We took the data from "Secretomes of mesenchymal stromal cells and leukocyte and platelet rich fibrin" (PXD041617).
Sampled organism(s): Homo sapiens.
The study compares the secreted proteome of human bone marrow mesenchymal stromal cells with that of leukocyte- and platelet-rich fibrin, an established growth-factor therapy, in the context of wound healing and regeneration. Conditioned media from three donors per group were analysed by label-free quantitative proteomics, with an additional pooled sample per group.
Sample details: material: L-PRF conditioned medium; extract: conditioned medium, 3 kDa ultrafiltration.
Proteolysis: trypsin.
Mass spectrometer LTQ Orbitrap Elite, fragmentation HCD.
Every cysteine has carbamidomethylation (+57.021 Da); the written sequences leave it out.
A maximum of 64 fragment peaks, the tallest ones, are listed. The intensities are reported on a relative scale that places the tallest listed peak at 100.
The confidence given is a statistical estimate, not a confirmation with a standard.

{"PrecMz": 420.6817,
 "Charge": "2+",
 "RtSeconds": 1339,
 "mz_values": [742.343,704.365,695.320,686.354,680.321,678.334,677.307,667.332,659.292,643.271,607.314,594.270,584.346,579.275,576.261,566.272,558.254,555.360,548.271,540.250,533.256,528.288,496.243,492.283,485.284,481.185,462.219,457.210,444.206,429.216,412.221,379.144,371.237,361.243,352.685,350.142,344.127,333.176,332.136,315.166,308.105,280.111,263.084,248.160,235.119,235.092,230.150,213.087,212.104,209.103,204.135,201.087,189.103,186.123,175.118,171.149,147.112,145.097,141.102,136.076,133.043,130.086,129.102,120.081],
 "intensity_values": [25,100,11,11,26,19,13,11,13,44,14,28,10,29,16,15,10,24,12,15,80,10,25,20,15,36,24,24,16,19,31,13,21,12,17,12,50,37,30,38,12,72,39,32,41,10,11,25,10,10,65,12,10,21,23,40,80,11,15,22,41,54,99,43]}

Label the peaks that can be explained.
y_1 (147.112); y_2 (204.135); y_3 (333.176); y_4 (462.219); y_5 (533.256); y_6 (680.321); b_2 (308.105); b_3 (379.144); y_1-18 (129.102); y_1-17 (130.086); y_2-18 (186.123); y_3-18 (315.166); y_4-18 (444.206); a_1 (133.043); a_2 (280.111); F immonium (120.081)

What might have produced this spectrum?
CFAEEGK (confidence 99%)